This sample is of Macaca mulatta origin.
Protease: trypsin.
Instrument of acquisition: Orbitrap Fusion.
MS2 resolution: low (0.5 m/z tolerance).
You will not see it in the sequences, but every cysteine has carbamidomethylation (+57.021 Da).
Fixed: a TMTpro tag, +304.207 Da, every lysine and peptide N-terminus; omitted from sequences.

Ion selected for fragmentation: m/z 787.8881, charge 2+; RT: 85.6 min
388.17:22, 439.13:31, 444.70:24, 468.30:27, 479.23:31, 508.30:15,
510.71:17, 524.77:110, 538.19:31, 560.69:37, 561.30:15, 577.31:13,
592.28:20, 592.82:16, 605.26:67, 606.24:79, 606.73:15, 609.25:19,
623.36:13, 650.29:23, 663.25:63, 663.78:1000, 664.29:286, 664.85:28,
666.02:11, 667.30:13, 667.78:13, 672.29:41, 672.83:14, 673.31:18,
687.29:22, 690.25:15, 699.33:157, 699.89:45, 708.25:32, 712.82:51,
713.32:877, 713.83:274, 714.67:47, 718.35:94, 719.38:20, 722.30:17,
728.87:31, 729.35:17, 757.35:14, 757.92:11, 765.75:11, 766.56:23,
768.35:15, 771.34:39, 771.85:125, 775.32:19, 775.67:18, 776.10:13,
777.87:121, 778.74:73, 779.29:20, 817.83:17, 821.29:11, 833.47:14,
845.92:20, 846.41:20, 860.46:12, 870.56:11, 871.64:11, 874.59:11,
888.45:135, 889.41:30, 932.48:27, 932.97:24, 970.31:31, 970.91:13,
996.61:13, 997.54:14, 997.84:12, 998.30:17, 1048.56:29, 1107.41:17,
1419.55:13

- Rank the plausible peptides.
  1. YHLGLCYDVM	very high, 99%

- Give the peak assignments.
  663.78 b8^2, 713.32 b9^2, 888.45 b5, 524.77 b6^2, 718.35 b3, 605.26 b2, 970.31 y8, 889.41 b5+i, 1048.56 b6, 468.30 b1, 687.29 y5, 719.38 b3+i

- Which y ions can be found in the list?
  y5 and y8.

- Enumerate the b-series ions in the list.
  b1, b2, b3, b5, b6, b8 and b9.

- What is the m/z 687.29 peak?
  That's y5 at m/z 687.29, in other words the last 5 residues (CYDVM), charge 1+.